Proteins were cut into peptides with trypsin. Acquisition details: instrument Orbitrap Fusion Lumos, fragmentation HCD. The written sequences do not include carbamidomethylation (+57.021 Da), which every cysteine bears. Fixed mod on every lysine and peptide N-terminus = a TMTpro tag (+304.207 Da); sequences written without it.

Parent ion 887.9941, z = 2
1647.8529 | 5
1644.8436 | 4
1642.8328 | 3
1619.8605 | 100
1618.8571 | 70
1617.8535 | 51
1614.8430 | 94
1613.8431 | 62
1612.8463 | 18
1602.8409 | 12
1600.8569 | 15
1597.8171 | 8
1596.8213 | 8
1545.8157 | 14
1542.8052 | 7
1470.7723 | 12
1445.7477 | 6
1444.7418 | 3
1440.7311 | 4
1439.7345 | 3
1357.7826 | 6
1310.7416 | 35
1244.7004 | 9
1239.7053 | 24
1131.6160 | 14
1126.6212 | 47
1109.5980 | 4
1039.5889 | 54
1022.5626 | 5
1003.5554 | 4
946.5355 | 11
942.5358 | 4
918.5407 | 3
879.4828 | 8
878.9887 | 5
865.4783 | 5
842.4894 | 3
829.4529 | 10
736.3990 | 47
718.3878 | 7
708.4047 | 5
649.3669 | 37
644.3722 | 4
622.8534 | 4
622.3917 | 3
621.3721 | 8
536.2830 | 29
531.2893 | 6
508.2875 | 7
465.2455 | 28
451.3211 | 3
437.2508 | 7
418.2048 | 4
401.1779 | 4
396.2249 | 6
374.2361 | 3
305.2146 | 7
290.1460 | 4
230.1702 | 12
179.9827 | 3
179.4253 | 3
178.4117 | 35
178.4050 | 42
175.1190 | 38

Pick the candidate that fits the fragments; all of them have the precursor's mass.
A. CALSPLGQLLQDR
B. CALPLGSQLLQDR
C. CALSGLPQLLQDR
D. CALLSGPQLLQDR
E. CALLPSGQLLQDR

Answer: A
Matches among the b and y ions: 21 for A, 16 for B, 18 for C, 16 for D and 18 for E.

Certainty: very strong
What each peak is:
y1	175.1190
y2	290.1460
y3	418.2048
y4	531.2893
y5	644.3722
y7	829.4529
y8	942.5358
y9	1039.5889
y10	1126.6212
y11	1239.7053
y12	1310.7416
b1	465.2455
b2	536.2830
b3	649.3669
b4	736.3990
b6	946.5355
b7	1003.5554
b8	1131.6160
b9	1244.7004
b10	1357.7826
b12	1600.8569
y3-NH3	401.1779
y9-NH3	1022.5626
y10-NH3	1109.5980
b4-H2O	718.3878
a1	437.2508
a2	508.2875
a3	621.3721
a4	708.4047
a6	918.5407
precursor-H2O²⁺	878.9887
precursor-NH3²⁺	879.4828
PLGQ internal	396.2249
PLGQLL internal	622.3917
cleaved tag	305.2146